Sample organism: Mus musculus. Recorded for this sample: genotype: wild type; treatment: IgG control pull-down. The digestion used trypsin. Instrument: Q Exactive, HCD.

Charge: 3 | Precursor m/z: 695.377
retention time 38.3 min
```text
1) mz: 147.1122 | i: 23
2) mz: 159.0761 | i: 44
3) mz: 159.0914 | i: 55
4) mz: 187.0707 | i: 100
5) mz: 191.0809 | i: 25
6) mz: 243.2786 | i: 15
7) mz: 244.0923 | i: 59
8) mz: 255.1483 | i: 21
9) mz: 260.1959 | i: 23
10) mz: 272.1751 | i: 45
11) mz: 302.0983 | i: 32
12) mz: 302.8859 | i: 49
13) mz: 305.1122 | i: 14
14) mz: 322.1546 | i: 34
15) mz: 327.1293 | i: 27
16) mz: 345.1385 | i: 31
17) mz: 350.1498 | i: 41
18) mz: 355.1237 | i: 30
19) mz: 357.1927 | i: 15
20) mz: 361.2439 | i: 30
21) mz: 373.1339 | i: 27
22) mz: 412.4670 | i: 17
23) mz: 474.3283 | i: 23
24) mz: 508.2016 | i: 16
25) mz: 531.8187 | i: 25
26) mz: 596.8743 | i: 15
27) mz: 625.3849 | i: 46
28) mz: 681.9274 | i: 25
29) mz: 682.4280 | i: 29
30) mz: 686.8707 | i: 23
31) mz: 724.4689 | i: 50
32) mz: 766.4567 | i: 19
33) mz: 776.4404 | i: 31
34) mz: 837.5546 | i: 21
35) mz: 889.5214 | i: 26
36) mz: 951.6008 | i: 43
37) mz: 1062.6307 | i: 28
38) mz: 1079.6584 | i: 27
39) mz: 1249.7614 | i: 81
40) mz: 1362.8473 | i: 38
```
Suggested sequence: ADGEYWLGLQNLHLLTLK
Confidence in the match: 99%
PTMs: none; Formula: C97H150N24O27; Monoisotopic mass: 2083.1102 Da; Share of listed intensity explained: 77%; Bonds covered: 14 of 17; From protein: Microfibril-associated glycoprotein 4 (Mfap4, Q9D1H9); Residues: 108-125; Organism: Mus musculus; Observed mass: 2083.109 Da; Residues whose order the peaks leave open: A1-D2, Y5-W6, H13-L14
Peak annotations:
147.1122: y1
159.0761: a2
159.0914: immonium W
187.0707: b2
244.0923: b3
260.1959: y2
302.0983: int. DGE
322.1546: int. YW-CO
345.1385: a4
350.1498: int. YW
355.1237: b4-H2O
357.1927: int. WLG
361.2439: y3
373.1339: b4
474.3283: y4
531.8187: y9-NH3^2
596.8743: y10^2
625.3849: y11^2
681.9274: y12^2
682.4280: y12^2 13C
724.4689: y6
766.4567: y13-NH3^2
837.5546: y7
951.6008: y8
1062.6307: y9-NH3
1079.6584: y9
1249.7614: y11
1362.8473: y12